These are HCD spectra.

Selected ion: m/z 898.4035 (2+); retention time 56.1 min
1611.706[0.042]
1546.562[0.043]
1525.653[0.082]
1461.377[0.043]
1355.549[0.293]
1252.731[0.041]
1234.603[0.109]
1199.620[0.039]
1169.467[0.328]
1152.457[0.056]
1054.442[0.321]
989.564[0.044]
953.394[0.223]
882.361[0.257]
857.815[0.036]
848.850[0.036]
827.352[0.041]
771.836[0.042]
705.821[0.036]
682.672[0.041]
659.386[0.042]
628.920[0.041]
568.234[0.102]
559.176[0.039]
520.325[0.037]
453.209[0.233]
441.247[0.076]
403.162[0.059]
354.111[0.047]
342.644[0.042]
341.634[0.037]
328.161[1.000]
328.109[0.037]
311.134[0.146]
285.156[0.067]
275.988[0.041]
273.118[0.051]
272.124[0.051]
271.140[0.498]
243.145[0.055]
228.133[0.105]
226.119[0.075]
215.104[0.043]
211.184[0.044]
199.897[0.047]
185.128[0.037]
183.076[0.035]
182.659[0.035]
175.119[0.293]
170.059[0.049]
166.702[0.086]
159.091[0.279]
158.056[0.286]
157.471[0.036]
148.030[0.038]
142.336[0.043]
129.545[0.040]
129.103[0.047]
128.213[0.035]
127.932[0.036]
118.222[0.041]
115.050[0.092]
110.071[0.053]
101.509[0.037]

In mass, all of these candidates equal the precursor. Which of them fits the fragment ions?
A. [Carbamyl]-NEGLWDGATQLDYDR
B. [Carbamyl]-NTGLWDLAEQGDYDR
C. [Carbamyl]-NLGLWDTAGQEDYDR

(C)

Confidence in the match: 99%
Labelled peaks:
y1: 175.119
y3: 453.209
y4: 568.234
y7: 882.361
y8: 953.394
y9: 1054.442
y10: 1169.467
y11: 1355.549
y13: 1525.653
b1: 158.056
b2: 271.140
b3: 328.161
b4: 441.247
y2-NH3: 273.118
b3-NH3: 311.134
a2: 243.145
internal WDT: 403.162
imm W: 159.091